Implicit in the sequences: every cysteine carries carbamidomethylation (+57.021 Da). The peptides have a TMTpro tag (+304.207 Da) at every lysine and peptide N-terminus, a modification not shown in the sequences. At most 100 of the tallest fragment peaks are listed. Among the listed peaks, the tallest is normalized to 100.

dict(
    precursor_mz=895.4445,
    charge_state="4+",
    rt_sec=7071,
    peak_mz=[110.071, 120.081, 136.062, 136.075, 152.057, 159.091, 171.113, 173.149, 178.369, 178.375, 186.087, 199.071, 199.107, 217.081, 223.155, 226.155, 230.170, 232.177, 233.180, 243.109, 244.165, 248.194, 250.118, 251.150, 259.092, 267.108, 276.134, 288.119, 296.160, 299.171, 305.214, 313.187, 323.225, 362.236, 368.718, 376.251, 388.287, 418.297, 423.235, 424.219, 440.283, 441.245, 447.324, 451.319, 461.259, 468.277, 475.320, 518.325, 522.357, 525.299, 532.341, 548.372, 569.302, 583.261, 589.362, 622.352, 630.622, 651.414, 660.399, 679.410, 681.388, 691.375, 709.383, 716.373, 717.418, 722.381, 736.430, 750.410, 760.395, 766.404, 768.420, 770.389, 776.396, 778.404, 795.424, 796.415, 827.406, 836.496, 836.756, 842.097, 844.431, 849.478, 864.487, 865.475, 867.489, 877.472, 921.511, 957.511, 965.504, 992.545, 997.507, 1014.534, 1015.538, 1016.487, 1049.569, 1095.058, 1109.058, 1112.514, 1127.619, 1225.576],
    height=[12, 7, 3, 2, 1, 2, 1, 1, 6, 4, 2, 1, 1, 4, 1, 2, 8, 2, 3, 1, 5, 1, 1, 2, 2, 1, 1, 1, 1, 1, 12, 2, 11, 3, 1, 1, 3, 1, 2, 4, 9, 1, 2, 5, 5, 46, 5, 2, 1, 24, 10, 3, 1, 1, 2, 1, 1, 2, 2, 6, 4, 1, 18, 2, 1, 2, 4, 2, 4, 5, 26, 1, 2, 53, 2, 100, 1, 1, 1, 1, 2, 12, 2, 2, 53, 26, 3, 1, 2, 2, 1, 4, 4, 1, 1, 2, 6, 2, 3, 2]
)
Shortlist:
  GIGFGQGAGCLSTDTGEHLGLQFQQS[+79.9663]PK - 85%
Modified residues: phosphorylation on S26; Molecular formula: C140[13C]14H243N38[15N]4O51PS; Explained intensity: 13%; From protein: Cysteine and glycine-rich protein 3 (Csrp3, P50462); Taxon: Mus musculus
Peak annotations: 451.319 y1 | 548.372 y2 | 1016.487 y25+++ | 362.236 b1 | 475.320 b2 | 532.341 b3 | 679.410 b4 | 736.430 b5 | 864.487 b6 | 921.511 b7 | 992.545 b8 | 1049.569 b9 | 447.324 a2 | 651.414 a4 | 836.496 a6 | 110.071 imm H | 120.081 imm F | 305.214 whole tag

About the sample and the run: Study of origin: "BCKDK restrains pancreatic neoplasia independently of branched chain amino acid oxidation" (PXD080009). Species sampled: Mus musculus. Recorded for this sample: material: pancreas tissue; extract: phosphopeptide enrichment (Fe-NTA). Protease for the digest: trypsin. Recorded with HCD fragmentation (instrument: Orbitrap Fusion Lumos).